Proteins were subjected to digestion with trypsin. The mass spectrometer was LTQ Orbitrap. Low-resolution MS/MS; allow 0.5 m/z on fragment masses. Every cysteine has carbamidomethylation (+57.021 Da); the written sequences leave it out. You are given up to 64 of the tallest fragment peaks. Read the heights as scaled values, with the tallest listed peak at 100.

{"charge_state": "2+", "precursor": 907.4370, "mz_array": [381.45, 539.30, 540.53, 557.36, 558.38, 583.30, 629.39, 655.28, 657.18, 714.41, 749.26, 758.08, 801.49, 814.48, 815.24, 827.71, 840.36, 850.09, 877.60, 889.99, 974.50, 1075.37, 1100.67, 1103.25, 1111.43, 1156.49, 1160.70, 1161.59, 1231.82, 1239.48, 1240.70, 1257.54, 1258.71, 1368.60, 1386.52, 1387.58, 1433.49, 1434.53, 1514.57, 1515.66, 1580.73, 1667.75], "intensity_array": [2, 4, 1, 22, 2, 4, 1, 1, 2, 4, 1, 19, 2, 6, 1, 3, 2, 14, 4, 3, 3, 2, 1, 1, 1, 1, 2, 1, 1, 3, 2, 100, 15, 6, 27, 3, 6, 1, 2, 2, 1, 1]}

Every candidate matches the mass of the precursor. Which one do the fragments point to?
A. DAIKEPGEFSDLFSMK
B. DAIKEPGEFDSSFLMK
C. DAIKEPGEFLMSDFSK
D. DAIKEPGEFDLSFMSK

DAIKEPGEFLMSDFSK, labeled C.

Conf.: 99%
Peak annotations:
* 1257.54 = y11
* 1386.52 = y12
* 557.36 = b5
* 758.08 = y13++
* 1258.71 = y11 M+1
* 850.09 = y15++
* 1368.60 = y12-H2O
* 1433.49 = b13
* 814.48 = y14++
* 539.30 = b5-H2O
* 714.41 = y6
* 583.30 = y5
* 974.50 = y8
* 1387.58 = y12 M+1
* 1239.48 = y11-H2O
* 827.71 = y7
* 1514.57 = y13
* 558.38 = b5 M+1
* 1580.73 = b14
* 1667.75 = b15
* 1434.53 = b13 M+1